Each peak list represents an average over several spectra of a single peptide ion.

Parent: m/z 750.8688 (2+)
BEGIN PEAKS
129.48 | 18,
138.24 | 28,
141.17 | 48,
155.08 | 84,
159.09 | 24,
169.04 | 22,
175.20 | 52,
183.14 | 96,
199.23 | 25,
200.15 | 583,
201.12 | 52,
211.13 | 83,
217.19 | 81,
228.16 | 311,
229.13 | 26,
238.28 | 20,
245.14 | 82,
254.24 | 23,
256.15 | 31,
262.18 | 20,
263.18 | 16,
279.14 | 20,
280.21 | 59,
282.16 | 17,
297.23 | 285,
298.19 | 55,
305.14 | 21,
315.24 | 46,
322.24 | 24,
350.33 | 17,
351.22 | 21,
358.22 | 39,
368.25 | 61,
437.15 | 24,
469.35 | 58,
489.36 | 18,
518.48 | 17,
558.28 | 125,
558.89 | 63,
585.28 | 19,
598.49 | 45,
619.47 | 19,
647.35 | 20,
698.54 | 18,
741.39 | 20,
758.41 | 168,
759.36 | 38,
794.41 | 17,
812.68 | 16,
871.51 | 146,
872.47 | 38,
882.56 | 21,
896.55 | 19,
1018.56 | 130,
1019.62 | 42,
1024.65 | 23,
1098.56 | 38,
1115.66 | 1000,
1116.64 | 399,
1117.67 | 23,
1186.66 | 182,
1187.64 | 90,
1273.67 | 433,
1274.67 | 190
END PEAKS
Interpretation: NLSAPFIC(cam)EFFR (0.99)
Chemical formula: C70H101N17O18S
Calculated mass: 1499.7231 Da
Intensity explained: 79%
Backbone bonds with an ion: 10 of 11
Fragment matches: 175.20 y1 | 322.24 y2 | 469.35 y3 | 598.49 y4 | 758.41 y5 | 871.51 y6 | 1018.56 y7 | 1115.66 y8 | 558.28 y8++ | 1186.66 y9 | 1273.67 y10 | 228.16 b2 | 315.24 b3 | 305.14 y2-NH3 | 741.39 y5-NH3 | 1098.56 y8-NH3 | 211.13 b2-NH3 | 297.23 b3-H2O | 368.25 b4-H2O | 200.15 a2 | 358.22 a4 | 759.36 y5 iso1 | 872.47 y6 iso1 | 1019.62 y7 iso1 | 1116.64 y8 iso1 | 1187.64 y9 iso1 | 1274.67 y10 iso1

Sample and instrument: The biological source of the sample is Zea mays. Note that fragmentation was by HCD. MS2 resolution: low (0.5 m/z tolerance).